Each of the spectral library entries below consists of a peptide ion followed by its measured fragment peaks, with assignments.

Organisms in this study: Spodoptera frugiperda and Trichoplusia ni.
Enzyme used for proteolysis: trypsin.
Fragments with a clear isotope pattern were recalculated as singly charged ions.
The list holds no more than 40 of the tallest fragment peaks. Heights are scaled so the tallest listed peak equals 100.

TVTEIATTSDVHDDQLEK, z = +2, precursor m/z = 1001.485
163.901 5
173.128 31 a(2)
174.673 4
178.212 24
185.625 5
201.124 28 b(2)
231.098 29 internal-TE
245.553 5
284.162 10 b(3)-H2O
302.171 10 b(3)
391.561 5
413.202 34 b(4)-H2O
431.215 30 b(4)
632.326 7 y(5)
714.425 9
728.635 6
747.353 9 y(6)
756.393 6
774.432 11
884.413 18 y(7)
942.362 6
983.479 8 y(8)
984.475 20
1185.540 24 y(10)
1286.582 34 y(11)
1387.631 54 y(12)
1441.658 7 y(13)-NH3
1458.677 100 y(13)
1571.751 8 y(14)
Confidence: 0.99

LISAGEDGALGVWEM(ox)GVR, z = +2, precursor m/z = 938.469
159.077 12 internal-SA
175.119 13 y(1)
178.208 8
187.072 9 internal-GE
199.181 55 a(2)
216.098 12 internal-SAG
227.176 29 b(2)
296.197 15 b(3)-H2O
302.099 11 internal-GED
314.206 17 b(3)
331.209 9 y(3)
458.225 8
460.170 13
478.245 13 y(4)
570.214 11
607.292 14 y(5)
683.303 12
729.371 37 y(6)-CH4SO
793.371 58 y(6)
840.398 8
885.460 91 y(8)-CH4SO
892.433 19 y(7)
949.454 100 y(8)
998.541 56 y(9)-CH4SO
1062.539 66 y(9)
1067.543 8
1069.591 17
1126.605 62 y(11)-CH4SO
1133.571 16 y(10)
1190.608 47 y(11)
1241.630 57 y(12)-CH4SO
1305.626 46 y(12)
1370.646 10
1371.667 10
1427.689 56 y(14)-CH4SO
1434.661 19 y(13)
1491.698 39 y(14)
1498.737 22 y(15)-CH4SO
1585.764 70 y(16)-CH4SO
1649.753 40 y(16)
Confidence: 0.99

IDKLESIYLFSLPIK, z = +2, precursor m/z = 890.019
129.103 79 y(1)-H2O
130.086 4 y(1)-NH3
136.076 5 immonium Y
147.113 22 y(1)
183.149 18 internal-LP-CO
201.123 9 a(2)
211.144 13 internal-LP
226.119 20
244.129 32 internal-DK
250.119 9
260.198 10 y(2)
313.187 7
339.201 16 b(3)-H2O
357.212 11 b(3)
357.252 100 y(3)
385.210 9
452.288 29 b(4)-H2O
470.291 40
493.235 5
557.365 21 y(5)
588.305 5
599.343 16 b(5)
606.323 10
675.352 9
686.374 9 b(6)
704.438 24 y(6)
771.459 6 a(7)
775.968 12 y(13)²⁺
799.460 10 b(7)
817.520 22 y(7)
822.425 4
962.529 5 b(8)
980.583 55 y(8)
1093.669 21 y(9)
1180.701 61 y(10)
1291.713 13 b(11)-H2O
1309.735 99 y(11)
1311.750 11
1422.829 28 y(12)
1423.817 32
Confidence: 0.99